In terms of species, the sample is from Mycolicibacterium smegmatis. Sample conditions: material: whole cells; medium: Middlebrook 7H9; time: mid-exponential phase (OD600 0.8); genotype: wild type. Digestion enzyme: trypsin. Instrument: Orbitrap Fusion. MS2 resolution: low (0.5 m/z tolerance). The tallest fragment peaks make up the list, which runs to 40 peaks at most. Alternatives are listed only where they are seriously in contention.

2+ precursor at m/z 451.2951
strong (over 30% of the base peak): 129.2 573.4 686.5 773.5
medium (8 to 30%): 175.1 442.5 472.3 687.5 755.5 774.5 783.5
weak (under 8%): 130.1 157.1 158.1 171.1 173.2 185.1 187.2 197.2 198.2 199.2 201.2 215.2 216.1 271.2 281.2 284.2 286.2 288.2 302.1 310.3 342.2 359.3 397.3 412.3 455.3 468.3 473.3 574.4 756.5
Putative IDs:
1) KSLTLALR | high
Modified residues: none
Calculated monoisotopic mass: 900.5757 Da
Mass error: -0.0 ppm
Explained intensity: 69%
Protein's organism: Mycolicibacterium smegmatis
Labelled peaks:
- 175.1: y(1)
- 288.2: y(2)
- 359.3: y(3)
- 472.3: y(4)
- 573.4: y(5)
- 686.5: y(6)
- 773.5: y(7)
- 216.1: b(2)
- 157.1: y(1)-H2O
- 271.2: y(2)-NH3
- 342.2: y(3)-NH3
- 455.3: y(4)-NH3
- 755.5: y(7)-H2O
- 198.2: b(2)-H2O
- 412.3: b(4)-H2O
- 442.5: precursor-H2O^2
- 473.3: y(4) 13C
- 574.4: y(5) 13C
- 687.5: y(6) 13C
- 774.5: y(7) 13C